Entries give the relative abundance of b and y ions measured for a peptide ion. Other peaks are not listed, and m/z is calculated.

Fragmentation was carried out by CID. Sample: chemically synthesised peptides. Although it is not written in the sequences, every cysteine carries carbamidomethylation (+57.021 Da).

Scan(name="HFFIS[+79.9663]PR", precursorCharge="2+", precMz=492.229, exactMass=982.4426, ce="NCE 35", data=[(175.119,120,"y1"),(272.172,999,"y2"),(273.147,110,"b4 2+"),(276.631,10,"y4 2+"),(285.135,380,"b2"),(350.165,10,"y5 2+"),(356.646,20,"b5 2+"),(405.173,80,"b6 2+"),(432.203,110,"b3"),(439.170,80,"y3"),(545.287,40,"b4"),(552.254,60,"y4"),(699.323,340,"y5"),(712.285,30,"b5"),(809.338,20,"b6"),(846.391,140,"y6")])

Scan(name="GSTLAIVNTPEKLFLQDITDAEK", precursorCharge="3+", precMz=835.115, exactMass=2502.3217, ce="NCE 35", data=[(276.155,56,"y2"),(347.193,167,"y3"),(430.230,56,"b5"),(462.219,167,"y4"),(516.764,56,"y9 2+"),(543.314,111,"b6"),(563.267,444,"y5"),(590.298,167,"y10 2+"),(606.335,167,"b12 2+"),(642.382,333,"b7"),(646.840,167,"y11 2+"),(662.877,278,"b13 2+"),(676.351,222,"y6"),(710.888,167,"y12 2+"),(736.411,500,"b14 2+"),(756.425,222,"b8"),(775.409,111,"y13 2+"),(791.378,999,"y7"),(792.953,555,"b15 2+"),(823.935,388,"y14 2+"),(857.473,278,"b9"),(874.459,222,"y15 2+"),(914.496,278,"b17 2+"),(919.437,555,"y8"),(931.481,278,"y16 2+"),(954.525,56,"b10"),(971.038,333,"b18 2+"),(981.015,444,"y17 2+"),(1021.562,444,"b19 2+"),(1032.521,555,"y9"),(1037.557,666,"y18 2+"),(1073.076,500,"y19 2+"),(1079.076,111,"b20 2+"),(1114.594,388,"b21 2+"),(1179.115,167,"b22 2+"),(1179.589,444,"y10"),(1211.663,111,"b12"),(1223.657,111,"y22 2+"),(1324.747,167,"b13")])

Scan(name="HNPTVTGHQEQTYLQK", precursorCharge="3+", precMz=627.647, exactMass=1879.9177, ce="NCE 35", data=[(252.109,130,"b2"),(388.255,20,"y3"),(422.707,50,"b8 2+"),(486.736,50,"b9 2+"),(519.267,20,"y8 2+"),(549.278,30,"b5"),(551.319,60,"y4"),(587.796,30,"y9 2+"),(615.286,50,"b11 2+"),(616.307,50,"y10 2+"),(652.366,20,"y5"),(665.810,20,"b12 2+"),(666.831,30,"y11 2+"),(707.347,30,"b7"),(716.365,30,"y12 2+"),(747.342,40,"b13 2+"),(766.889,20,"y13 2+"),(780.425,30,"y6"),(803.884,40,"b14 2+"),(815.415,999,"y14 2+"),(844.406,30,"b8"),(867.913,80,"b15 2+"),(872.437,280,"y15 2+"),(909.468,60,"y7"),(1037.526,40,"y8")])

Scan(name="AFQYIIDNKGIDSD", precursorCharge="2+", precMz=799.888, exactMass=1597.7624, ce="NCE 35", data=[(336.104,100,"y3"),(347.171,80,"b3"),(374.677,10,"y7 2+"),(449.188,10,"y4"),(488.733,20,"y9 2+"),(506.209,60,"y5"),(510.235,150,"b4"),(545.275,10,"y10 2+"),(547.287,20,"b9 2+"),(575.798,30,"b10 2+"),(623.319,340,"b5"),(626.806,110,"y11 2+"),(632.340,100,"b11 2+"),(634.304,100,"y6"),(689.854,410,"b12 2+"),(690.836,300,"y12 2+"),(733.370,999,"b13 2+"),(736.403,440,"b6"),(748.347,210,"y7"),(764.370,130,"y13 2+"),(851.430,120,"b7"),(863.374,440,"y8"),(965.473,50,"b8"),(976.458,460,"y9"),(1089.542,140,"y10"),(1093.568,120,"b9"),(1150.589,40,"b10"),(1252.606,150,"y11"),(1263.673,460,"b11"),(1378.700,130,"b12"),(1380.664,40,"y12")])

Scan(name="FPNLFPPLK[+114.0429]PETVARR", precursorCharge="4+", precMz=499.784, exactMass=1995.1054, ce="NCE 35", data=[(245.128,20,"b2"),(276.828,40,"y7 3+"),(301.690,50,"y5 2+"),(357.540,70,"y8 3+"),(359.171,30,"b3"),(366.212,20,"y6 2+"),(414.738,769,"y7 2+"),(427.586,60,"y10 3+"),(459.937,999,"y11 3+"),(472.255,230,"b4"),(508.960,50,"y12 3+"),(535.807,150,"y8 2+"),(546.654,30,"y13 3+"),(584.829,80,"b9 2+"),(592.349,190,"y9 2+"),(602.373,80,"y5"),(617.020,80,"y15 3+"),(619.324,310,"b5"),(633.356,10,"b10 2+"),(640.875,539,"y10 2+"),(689.402,320,"y11 2+"),(697.877,20,"b11 2+"),(716.377,60,"b6"),(762.936,40,"y12 2+"),(819.478,10,"y13 2+"),(926.513,30,"b8")])

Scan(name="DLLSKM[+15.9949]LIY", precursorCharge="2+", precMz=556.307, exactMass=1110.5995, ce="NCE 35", data=[(182.081,220,"y1"),(229.118,80,"b2"),(295.165,80,"y2"),(342.202,70,"b3"),(409.228,120,"b7 2+"),(429.234,40,"b4"),(442.252,140,"y7 2+"),(465.770,999,"b8 2+"),(683.380,50,"y5"),(704.365,30,"b6"),(770.412,200,"y6"),(817.449,310,"b7"),(883.496,110,"y7"),(930.533,869,"b8")])

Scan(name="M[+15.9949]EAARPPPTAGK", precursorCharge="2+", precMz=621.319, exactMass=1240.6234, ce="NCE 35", data=[(204.134,40,"y2"),(275.171,70,"y3"),(277.085,50,"b2"),(348.122,90,"b3"),(385.187,20,"b7 2+"),(419.159,30,"b4"),(433.713,20,"b8 2+"),(447.761,20,"y9 2+"),(473.272,20,"y5"),(483.280,270,"y10 2+"),(484.237,80,"b9 2+"),(519.755,20,"b10 2+"),(547.801,20,"y11 2+"),(548.266,100,"b11 2+"),(570.325,60,"y6"),(575.261,999,"b5"),(667.377,659,"y7"),(672.313,20,"b6"),(769.366,20,"b7"),(823.478,110,"y8"),(894.516,90,"y9"),(965.553,70,"y10"),(967.467,110,"b9"),(1038.504,140,"b10"),(1094.595,10,"y11"),(1095.525,90,"b11")])